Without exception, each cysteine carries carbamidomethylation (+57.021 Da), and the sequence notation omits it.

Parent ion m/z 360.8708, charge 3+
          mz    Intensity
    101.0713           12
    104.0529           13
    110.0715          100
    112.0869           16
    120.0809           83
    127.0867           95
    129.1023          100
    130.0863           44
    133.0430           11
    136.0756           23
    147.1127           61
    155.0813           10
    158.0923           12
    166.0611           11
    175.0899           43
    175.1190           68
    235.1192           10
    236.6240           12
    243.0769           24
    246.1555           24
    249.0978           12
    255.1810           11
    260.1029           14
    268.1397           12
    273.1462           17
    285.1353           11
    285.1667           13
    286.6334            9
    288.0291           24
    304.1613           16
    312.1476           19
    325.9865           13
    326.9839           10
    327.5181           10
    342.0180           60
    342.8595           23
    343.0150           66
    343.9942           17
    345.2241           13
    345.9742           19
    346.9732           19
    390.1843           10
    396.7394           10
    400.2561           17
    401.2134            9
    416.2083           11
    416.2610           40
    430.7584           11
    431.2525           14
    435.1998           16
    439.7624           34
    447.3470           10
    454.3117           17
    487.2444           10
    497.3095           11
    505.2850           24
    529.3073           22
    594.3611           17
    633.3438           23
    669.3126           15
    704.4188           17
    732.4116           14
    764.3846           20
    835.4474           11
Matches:
1) AMQRPPPGVK (confidence 99%)
Modified residues: none | Theoretical neutral mass: 1079.5910 Da | Precursor error: -0.4 ppm | Matched intensity: 27% | Precursor neutral mass: 1079.591 Da | Residues whose order the peaks leave open: Q3-R4, P7-V9
Ions assigned: 101.07 -> imm. Q | 104.05 -> imm. M | 112.09 -> imm. R-NH3 | 129.10 -> y1-H2O | 130.09 -> y1-NH3 | 147.11 -> y1 | 175.09 -> a2 | 235.12 -> b4-H2O^2 | 400.26 -> y4 | 431.25 -> y8-NH3^2 | 439.76 -> y8^2 | 487.24 -> b4 | 497.31 -> y5 | 505.29 -> y9^2 | 594.36 -> y6

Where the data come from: The sample analysed here came from Homo sapiens. Sample conditions: material: ejaculated spermatozoa. Digested with trypsin. Fragment ions were generated by HCD.